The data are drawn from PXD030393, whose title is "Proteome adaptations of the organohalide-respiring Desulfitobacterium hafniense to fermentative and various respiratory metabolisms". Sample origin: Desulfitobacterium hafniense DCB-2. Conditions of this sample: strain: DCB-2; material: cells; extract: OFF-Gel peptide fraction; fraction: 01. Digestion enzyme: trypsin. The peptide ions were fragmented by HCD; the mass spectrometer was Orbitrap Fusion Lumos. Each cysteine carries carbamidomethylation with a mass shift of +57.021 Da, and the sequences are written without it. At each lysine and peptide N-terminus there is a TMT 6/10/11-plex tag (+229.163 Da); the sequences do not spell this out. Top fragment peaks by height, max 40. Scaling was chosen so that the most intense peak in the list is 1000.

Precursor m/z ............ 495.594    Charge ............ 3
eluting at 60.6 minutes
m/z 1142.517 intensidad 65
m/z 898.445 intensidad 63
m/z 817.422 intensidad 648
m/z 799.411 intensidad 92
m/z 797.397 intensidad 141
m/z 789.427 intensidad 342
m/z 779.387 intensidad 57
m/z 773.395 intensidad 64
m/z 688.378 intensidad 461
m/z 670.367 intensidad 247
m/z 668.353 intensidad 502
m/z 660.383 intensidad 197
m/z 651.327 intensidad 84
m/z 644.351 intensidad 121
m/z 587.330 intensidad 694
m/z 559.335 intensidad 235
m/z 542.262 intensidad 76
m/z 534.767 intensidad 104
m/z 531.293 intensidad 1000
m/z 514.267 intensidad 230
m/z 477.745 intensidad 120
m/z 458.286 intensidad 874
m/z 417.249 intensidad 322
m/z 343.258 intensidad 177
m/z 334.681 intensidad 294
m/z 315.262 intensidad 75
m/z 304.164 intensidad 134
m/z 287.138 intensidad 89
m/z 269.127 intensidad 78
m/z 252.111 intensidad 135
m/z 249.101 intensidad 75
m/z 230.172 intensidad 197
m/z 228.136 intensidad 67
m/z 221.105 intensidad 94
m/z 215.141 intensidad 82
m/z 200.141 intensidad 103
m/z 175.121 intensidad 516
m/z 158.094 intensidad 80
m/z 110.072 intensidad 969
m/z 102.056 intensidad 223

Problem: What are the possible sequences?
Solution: LDETEHNLER
P(correct): 99%

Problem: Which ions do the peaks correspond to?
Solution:
102.056: imm. E
110.072: imm. H
158.094: y1-NH3
175.121: y1
200.141: internal-NL-CO
228.136: internal-NL
230.172: tag ion
252.111: internal-HN
287.138: y2-NH3
304.164: y2
315.262: a1
334.681: y5++
343.258: b1
417.249: y3
458.286: b2
477.745: b6++
514.267: y4-NH3
531.293: y4
534.767: b7++
559.335: a3
587.330: b3
651.327: y5-NH3
660.383: a4
668.353: y5
670.367: b4-H2O
688.378: b4
779.387: y6-H2O
789.427: a5
797.397: y6
799.411: b5-H2O
817.422: b5
898.445: y7
1142.517: y9